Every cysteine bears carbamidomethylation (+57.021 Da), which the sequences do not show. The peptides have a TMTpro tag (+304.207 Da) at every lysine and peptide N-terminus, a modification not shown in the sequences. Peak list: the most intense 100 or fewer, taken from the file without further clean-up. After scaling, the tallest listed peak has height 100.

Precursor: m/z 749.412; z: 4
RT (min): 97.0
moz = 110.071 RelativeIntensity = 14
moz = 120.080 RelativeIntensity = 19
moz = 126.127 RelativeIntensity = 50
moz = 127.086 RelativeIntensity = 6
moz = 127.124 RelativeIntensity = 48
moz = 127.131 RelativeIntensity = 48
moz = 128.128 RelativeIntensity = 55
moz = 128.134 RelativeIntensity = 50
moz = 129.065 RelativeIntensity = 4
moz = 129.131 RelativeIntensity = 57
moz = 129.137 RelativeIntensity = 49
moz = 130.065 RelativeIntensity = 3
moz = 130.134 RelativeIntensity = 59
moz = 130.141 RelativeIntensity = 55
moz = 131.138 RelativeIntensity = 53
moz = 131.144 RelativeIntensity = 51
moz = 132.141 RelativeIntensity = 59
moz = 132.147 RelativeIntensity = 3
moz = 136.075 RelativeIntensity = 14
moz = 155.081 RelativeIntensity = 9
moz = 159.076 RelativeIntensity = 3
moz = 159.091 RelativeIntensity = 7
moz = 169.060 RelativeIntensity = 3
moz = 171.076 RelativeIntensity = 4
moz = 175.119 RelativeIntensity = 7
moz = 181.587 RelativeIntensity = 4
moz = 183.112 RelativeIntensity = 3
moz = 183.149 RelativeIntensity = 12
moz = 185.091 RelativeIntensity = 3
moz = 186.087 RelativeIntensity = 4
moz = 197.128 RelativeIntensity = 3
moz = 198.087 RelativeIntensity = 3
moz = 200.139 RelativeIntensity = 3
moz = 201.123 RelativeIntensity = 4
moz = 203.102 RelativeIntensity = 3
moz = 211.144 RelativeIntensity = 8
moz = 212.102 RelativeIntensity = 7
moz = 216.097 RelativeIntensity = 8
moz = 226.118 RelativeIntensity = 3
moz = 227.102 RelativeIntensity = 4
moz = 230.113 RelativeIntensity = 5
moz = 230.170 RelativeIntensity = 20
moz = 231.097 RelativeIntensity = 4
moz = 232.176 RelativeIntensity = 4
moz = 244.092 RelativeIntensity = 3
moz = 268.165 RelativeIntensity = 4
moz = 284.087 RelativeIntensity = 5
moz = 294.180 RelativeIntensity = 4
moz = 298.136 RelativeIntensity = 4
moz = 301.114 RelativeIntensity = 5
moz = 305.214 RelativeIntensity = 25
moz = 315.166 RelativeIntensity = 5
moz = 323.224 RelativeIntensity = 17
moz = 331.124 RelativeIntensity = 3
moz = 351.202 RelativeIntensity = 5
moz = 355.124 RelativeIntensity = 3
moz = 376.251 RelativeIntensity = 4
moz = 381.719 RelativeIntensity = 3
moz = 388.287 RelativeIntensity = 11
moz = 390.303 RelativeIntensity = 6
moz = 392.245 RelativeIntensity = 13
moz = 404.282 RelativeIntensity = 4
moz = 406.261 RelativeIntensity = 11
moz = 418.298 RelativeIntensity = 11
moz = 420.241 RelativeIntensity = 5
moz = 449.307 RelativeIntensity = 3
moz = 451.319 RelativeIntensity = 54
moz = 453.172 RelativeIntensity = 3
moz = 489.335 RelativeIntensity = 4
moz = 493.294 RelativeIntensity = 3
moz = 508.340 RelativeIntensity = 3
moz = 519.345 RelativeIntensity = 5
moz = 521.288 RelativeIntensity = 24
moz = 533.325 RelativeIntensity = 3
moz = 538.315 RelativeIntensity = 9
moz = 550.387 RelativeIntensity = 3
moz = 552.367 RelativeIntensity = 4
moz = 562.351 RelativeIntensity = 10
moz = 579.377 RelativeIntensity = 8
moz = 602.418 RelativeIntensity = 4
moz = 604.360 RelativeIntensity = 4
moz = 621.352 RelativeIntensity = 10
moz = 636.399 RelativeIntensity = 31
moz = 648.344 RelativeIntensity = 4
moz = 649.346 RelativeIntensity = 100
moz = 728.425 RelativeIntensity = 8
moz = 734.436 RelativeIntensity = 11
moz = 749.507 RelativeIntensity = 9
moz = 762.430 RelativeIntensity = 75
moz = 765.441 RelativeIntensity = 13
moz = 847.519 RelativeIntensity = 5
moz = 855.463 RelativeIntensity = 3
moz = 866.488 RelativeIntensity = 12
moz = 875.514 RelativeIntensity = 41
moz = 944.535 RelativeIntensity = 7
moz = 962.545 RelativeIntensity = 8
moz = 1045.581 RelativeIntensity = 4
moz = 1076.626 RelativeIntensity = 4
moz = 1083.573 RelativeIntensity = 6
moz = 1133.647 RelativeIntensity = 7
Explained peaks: 649.346 -> b3, 762.430 -> b4, 132.141 -> reporter ion, 130.134 -> reporter ion, 129.131 -> reporter ion, 130.141 -> reporter ion, 128.128 -> reporter ion, 451.319 -> y1, 131.138 -> reporter ion, 131.144 -> reporter ion, 126.127 -> reporter ion, 128.134 -> reporter ion, 129.137 -> reporter ion, 127.124 -> reporter ion, 127.131 -> reporter ion, 875.514 -> b5, 636.399 -> y3, 305.214 -> cleaved tag, 521.288 -> b2, 765.441 -> y4, 392.245 -> b1, 183.149 -> int(PL-CO), 866.488 -> y5, 734.436 -> a4, 562.351 -> y2-NH3, 621.352 -> a3, 155.081 -> int(GP), 962.545 -> b6, 216.097 -> int(SQ), 579.377 -> y2, 728.425 -> y11-H2O++, 211.144 -> int(PL), 944.535 -> b6-H2O, 212.102 -> int(TQ-H2O), 1133.647 -> y8, 127.086 -> int(GP-CO), 315.166 -> int(SQV), 301.114 -> int(QGD), 847.519 -> a5, 230.113 -> int(TQ), 1076.626 -> y7, 1045.581 -> b7-H2O, 231.097 -> int(TE), 186.087 -> int(QG), 268.165 -> int(IGP), 201.123 -> int(LS), 244.092 -> int(GDA), 183.112 -> int(LS-H2O), 198.087 -> int(SQ-H2O), 331.124 -> int(GDAS), 132.147 -> reporter ion, 159.076 -> int(AS), 203.102 -> int(TE-CO), 493.294 -> a2
Candidate sequences:
- SEQLLSTQGDASQVIGPLTEGQK - very high
Formula: C116[13C]14H218N30[15N]4O45 | Calculated mass: 2993.6166 Da | Explained intensity: 81% | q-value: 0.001 | From protein: Conserved oligomeric Golgi complex subunit 5 (Cog5, Q8C0L8) | Organism: Mus musculus | Observed mass: 2993.619 Da

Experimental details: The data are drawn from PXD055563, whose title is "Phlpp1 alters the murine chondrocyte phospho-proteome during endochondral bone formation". Material from Mus musculus was analysed. The sample: material: chondrocytes; extract: total protein (unenriched); fraction: 01. The digest was prepared with trypsin. Tandem mass spectra were obtained on Orbitrap Fusion Lumos.